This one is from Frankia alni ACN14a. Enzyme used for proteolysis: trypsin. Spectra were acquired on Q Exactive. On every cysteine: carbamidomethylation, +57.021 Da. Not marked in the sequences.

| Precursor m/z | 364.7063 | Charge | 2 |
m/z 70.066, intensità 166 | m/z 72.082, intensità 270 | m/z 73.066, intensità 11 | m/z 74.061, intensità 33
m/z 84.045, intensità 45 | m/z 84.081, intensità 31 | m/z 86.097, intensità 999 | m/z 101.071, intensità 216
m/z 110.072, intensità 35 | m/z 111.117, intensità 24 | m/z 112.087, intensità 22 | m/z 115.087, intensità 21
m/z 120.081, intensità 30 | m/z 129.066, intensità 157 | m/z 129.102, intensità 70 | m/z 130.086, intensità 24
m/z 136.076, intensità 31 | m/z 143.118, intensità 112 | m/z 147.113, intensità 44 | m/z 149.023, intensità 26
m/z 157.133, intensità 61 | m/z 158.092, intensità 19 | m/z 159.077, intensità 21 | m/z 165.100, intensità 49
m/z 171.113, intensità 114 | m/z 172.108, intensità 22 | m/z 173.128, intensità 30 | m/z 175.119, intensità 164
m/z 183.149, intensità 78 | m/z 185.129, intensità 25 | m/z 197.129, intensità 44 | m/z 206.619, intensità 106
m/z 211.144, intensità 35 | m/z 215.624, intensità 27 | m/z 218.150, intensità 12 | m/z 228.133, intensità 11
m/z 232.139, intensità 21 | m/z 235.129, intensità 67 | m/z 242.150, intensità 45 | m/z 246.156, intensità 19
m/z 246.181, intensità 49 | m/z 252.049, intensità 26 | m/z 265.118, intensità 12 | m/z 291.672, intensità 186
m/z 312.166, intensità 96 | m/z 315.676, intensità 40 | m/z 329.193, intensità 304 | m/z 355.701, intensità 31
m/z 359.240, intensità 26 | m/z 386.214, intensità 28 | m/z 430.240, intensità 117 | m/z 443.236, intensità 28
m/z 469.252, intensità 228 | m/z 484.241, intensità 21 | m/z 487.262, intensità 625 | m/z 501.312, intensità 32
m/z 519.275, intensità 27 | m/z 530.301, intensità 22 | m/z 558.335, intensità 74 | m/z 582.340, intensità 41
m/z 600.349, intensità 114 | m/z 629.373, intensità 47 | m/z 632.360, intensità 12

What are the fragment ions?
175.119 = y1, 232.139 = y2, 329.193 = y3, 430.240 = y4, 215.624 = y4^2, 487.262 = y5, 600.349 = y6, 129.066 = b2, 242.150 = b3, 158.092 = y1-NH3, 312.166 = y3-NH3, 206.619 = y4-H2O^2, 469.252 = y5-H2O, 235.129 = y5-H2O^2, 582.340 = y6-H2O, 291.672 = y6-H2O^2, 101.071 = a2, 355.701 = prec-H2O^2, 143.118 = internal LG-CO, 157.133 = internal AL-CO, 159.077 = internal GT, 171.113 = internal LG, 185.129 = internal AL, 70.066 = imm(P), 74.061 = imm(T), 86.097 = imm(L/I), 112.087 = imm(R-NH3)

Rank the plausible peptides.
GALGTPGR
Certainty: high, 99%

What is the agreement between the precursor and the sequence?
Theory gives m/z 364.7061; the error is then +0.5 ppm.

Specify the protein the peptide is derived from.
Vitamin B12-dependent ribonucleotide reductase (nrdJ, Q0RDY5), residues 81 to 88.